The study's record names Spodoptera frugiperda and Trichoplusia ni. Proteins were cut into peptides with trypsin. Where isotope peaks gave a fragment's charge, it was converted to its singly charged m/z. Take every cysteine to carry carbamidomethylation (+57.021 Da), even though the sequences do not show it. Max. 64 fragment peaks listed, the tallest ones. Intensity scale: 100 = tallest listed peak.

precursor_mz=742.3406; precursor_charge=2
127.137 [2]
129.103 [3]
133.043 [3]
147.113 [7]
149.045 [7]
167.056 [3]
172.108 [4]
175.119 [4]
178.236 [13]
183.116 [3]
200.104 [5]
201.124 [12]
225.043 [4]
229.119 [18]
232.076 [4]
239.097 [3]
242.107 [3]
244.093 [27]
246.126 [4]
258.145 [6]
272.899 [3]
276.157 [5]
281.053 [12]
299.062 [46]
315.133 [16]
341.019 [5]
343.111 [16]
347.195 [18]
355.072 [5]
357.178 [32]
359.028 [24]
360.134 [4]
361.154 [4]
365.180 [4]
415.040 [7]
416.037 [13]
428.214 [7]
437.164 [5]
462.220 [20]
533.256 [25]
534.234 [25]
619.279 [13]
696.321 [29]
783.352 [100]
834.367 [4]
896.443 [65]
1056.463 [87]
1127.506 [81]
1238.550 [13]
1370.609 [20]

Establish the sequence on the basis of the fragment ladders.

The neutral mass calculated from the precursor m/z 742.3406 and charge 2+ is 1482.667 Da.

y series, C-terminal residue first, counted from water plus a proton (19.018):
y1 147.113: +128.095 = K
y2 276.157: +129.044 = E
y3 347.195: +71.038 = A
y4 462.220: +115.025 = D
y5 533.256: +71.036 = A
y6 696.321: +163.065 = Y
y7 783.352: +87.031 = S
y8 896.443: +113.091 = L/I
y9 1056.463: +160.020 = C(+57.02)
y10 1127.506: +71.043 = A
y12 1370.609: +243.103 = tentatively D + K, or D + Q, or E + N, or G + W, order unknown
Spacing between the final y ion and MH+: 113.06 = L/I

b series, N-terminal residue first, counted from a proton (1.007):
b2 229.119: +228.112 = tentatively D + L/I, or E + V, or M + P, order unknown
b3 357.178: +128.059 = Q
b4 428.214: +71.036 = A

Between the cleavages of b 229.119 and y 1370.609, by the precursor mass: 115.05 = D

Match: IDQACLSYADAEK, calculated mass 1482.666 Da. The mass differences alone cannot distinguish L from I.

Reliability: very high
Annotation: 147.113 y1, 276.157 y2, 347.195 y3, 462.220 y4, 533.256 y5, 696.321 y6, 783.352 y7, 896.443 y8, 1056.463 y9, 1127.506 y10, 1370.609 y12, 229.119 b2, 357.178 b3, 428.214 b4, 129.103 y1-H2O, 258.145 y2-H2O, 1238.550 y11-NH3, 619.279 y11-H2O++, 201.124 a2, 172.108 internal QA-CO, 200.104 internal QA, 232.076 internal AC, 244.093 internal DQ, 315.133 internal DQA, 360.134 internal QAC, 361.154 internal CLS, 437.164 internal SYAD, 133.043 imm. C(cam)